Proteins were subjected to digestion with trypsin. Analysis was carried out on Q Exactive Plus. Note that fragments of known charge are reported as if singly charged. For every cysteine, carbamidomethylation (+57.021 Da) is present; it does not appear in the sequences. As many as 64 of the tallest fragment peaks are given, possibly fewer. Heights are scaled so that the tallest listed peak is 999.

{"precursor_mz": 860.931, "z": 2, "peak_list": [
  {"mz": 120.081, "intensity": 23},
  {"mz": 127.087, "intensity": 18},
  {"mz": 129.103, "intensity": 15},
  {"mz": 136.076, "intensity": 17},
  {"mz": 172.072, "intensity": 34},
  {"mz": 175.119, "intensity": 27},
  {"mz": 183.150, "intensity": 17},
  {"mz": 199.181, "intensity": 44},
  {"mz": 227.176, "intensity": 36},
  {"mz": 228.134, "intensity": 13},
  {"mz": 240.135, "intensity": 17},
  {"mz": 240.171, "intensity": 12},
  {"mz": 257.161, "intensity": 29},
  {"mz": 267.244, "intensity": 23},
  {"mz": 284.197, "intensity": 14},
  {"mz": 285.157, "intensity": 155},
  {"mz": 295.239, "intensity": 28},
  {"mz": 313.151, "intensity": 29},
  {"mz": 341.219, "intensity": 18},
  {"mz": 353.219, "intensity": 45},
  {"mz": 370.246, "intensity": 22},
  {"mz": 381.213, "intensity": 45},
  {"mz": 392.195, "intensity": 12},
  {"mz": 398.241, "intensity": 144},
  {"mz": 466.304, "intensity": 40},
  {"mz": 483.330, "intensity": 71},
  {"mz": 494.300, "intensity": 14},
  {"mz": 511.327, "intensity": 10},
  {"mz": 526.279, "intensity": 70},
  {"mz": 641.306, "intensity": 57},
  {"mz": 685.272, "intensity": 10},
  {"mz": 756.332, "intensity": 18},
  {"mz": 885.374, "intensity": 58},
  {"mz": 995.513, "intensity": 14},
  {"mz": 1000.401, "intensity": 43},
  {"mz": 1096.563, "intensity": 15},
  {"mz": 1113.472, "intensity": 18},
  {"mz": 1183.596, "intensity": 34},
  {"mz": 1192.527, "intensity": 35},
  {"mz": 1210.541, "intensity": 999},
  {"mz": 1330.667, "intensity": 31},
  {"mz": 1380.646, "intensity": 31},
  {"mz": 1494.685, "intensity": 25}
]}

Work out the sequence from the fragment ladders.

Converting the precursor at m/z 860.931 (2+) to neutral mass gives 1719.847 Da.

y series from the C-terminal end, starting value H2O + H+ (19.018):
y1 175.119: +156.101 = R
y ion 526.279: +351.160 = an unread stretch
y ion 641.306: +115.027 = D
y ion 756.332: +115.026 = D
y ion 885.374: +129.042 = E
y ion 1000.401: +115.027 = D
y ion 1210.541: +210.140 = a gap (could be L/I + P, in either order)
y ion 1380.646: +170.105 = a gap (could be A + V, or G + L/I, in either order)
y ion 1494.685: +114.039 = N
Last y -> MH+ (whole peptide): 226.17 = possibly L/I + L/I

b ions: N-terminus first, starting mass one proton (1.007):
b2 227.176: +226.169 = possibly L/I + L/I
b3 341.219: +114.043 = N
b4 398.241: +57.022 = G
b5 511.327: +113.086 = L/I

Putting the steps together: <gap 226.169>NGL<gap 210.140>DEDD<gap 351.160>R. This is not a full sequence. Read L as L or I.

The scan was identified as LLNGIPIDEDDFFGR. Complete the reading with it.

Gap 226.169 -> LL (226.168)
Gap 210.140 -> PI (210.137)
Gap 351.160 -> FFG (351.158)
Its calculated mass is 1719.847 Da, and the precursor gives 1719.847.

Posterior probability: 0.99
Assigned peaks: 120.081: immonium F | 172.072: internal NG | 175.119: y1 | 199.181: a2 | 227.176: b2 | 228.134: internal LN | 285.157: internal LNG | 341.219: b3 | 370.246: a4 | 381.213: b4-NH3 | 398.241: b4 | 483.330: a5 | 494.300: b5-NH3 | 511.327: b5 | 526.279: y4 | 641.306: y5 | 685.272: internal PIDEDD | 756.332: y6 | 885.374: y7 | 1000.401: y8 | 1192.527: y10-H2O | 1210.541: y10 | 1380.646: y12 | 1494.685: y13